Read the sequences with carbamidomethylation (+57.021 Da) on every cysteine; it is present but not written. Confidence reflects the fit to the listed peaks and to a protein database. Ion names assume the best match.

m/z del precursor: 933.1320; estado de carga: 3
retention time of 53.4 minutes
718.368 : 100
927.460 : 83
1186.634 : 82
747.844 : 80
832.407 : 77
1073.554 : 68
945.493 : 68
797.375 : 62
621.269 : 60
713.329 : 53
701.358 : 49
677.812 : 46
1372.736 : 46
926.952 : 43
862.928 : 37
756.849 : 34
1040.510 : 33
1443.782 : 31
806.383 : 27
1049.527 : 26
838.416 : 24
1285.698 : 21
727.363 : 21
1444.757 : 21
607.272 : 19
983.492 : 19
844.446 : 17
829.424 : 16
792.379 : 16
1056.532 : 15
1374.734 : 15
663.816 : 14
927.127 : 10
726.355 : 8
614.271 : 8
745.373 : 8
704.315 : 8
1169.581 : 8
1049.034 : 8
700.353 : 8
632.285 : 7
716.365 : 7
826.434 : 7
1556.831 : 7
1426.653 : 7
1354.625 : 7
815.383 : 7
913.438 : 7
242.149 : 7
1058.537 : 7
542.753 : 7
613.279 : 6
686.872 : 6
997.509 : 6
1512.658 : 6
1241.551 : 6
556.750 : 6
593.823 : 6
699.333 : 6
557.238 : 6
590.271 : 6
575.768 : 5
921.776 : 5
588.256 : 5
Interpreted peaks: y6 718.37, prec-NH3³⁺ 927.46, y10 1186.63, b14-H2O²⁺ 747.84, y7 832.41, y9 1073.55, y8 945.49, b15-H2O²⁺ 797.38, b11²⁺ 621.27, b13²⁺ 713.33, b6 701.36, b12²⁺ 677.81, y12 1372.74, b17²⁺ 926.95, b16²⁺ 862.93, b14²⁺ 756.85, b19²⁺ 1040.51, y13 1443.78, b15²⁺ 806.38, b7 838.42, y11 1285.70, b18²⁺ 983.49, y9-NH3 1056.53, prec-H2O³⁺ 927.13, b13-H2O²⁺ 704.32, y19²⁺ 1049.03, y6-H2O 700.35, b12 1354.63, y7-NH3 815.38, b2 242.15, y12²⁺ 686.87, b11 1241.55, b10²⁺ 556.75, y10²⁺ 593.82
Best hit: IQTRSDHGGCELASVLQLNPCRTGK 99%
PTMs: only the fixed ones | Chemical formula: C114H193N39O39S2 | Calculated mass: 2796.3759 Da | Mass error: -0.6 ppm | Bond coverage: 13 of 24 | Protein match: DNA endonuclease RBBP8 (RBBP8, Q99708) | Location: 614-638 | Taxon: Homo sapiens | Neutral mass: 2796.374 Da | Order not fixed by the main ion series: I1-Q2, T3-D6, G8-C10, P20-K25

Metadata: The biological material was derived from Homo sapiens. Recorded for this sample: strain: U2OS; treatment: hydroxyurea; time: 24 h; extract: His10-SUMO-2 conjugate purification (denaturing). Enzymatic digestion was performed using trypsin. Fragmentation used: HCD.